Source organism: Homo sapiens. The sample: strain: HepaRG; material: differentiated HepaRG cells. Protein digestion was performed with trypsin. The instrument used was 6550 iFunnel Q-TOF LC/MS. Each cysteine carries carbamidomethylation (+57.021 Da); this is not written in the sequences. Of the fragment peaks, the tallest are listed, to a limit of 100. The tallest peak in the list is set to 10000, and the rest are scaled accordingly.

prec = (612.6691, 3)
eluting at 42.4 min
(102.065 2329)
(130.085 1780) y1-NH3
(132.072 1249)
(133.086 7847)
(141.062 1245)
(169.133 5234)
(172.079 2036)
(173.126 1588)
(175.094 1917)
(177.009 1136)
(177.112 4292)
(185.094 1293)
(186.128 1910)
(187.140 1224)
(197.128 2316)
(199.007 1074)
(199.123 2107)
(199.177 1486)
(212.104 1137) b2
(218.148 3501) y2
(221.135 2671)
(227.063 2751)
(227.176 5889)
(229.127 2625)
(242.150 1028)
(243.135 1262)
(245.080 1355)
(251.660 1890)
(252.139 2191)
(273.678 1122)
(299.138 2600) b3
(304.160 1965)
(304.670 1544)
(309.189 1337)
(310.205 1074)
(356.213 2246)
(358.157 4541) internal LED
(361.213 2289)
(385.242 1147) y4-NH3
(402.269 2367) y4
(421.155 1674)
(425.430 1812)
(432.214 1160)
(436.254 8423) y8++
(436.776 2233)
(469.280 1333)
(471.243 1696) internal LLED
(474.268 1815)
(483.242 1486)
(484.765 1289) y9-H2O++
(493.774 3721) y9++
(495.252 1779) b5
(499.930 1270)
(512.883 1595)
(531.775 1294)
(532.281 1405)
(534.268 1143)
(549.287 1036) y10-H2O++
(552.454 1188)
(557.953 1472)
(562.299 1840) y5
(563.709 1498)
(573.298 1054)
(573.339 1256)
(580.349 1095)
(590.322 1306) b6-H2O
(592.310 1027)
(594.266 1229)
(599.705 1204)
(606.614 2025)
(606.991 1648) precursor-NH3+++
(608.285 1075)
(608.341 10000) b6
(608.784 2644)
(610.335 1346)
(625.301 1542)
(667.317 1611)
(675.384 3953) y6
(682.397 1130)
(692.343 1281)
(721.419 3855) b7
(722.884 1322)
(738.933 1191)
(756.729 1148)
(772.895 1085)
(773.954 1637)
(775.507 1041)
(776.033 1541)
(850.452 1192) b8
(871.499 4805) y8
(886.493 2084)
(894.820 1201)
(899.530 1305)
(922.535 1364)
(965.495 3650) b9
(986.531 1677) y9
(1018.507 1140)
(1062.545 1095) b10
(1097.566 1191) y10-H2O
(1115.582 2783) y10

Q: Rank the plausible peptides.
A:
#1 PNSPVLLEDPVLCALAK, confident, 99%